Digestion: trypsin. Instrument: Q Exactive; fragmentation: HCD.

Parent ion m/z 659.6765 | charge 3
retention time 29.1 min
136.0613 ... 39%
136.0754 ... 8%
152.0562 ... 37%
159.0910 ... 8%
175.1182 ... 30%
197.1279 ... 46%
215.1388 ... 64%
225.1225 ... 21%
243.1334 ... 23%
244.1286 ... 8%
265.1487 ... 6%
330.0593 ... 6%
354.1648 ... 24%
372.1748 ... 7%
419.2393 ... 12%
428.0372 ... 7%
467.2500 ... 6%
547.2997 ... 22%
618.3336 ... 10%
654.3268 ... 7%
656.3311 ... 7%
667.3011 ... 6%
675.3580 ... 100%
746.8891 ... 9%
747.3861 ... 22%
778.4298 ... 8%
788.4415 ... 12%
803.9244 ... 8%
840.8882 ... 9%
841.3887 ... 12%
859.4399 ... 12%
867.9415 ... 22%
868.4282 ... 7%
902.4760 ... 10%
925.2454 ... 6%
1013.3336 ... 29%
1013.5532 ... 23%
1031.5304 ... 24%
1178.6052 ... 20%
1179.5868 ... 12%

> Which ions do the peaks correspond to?
175.1182 -> y1, 419.2393 -> y3, 547.2997 -> y4, 618.3336 -> y5, 675.3580 -> y6, 788.4415 -> y7, 902.4760 -> y8, 1031.5304 -> y9, 1178.6052 -> y10, 746.8891 -> y13^2, 867.9415 -> y15^2, 243.1334 -> b2, 372.1748 -> b3, 859.4399 -> y15-17^2, 225.1225 -> b2-18, 354.1648 -> b3-18, 467.2500 -> b4-18, 215.1388 -> a2, 244.1286 -> internal DK

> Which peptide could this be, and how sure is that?
* EIELADKFENLGAQMIR, secure, 99%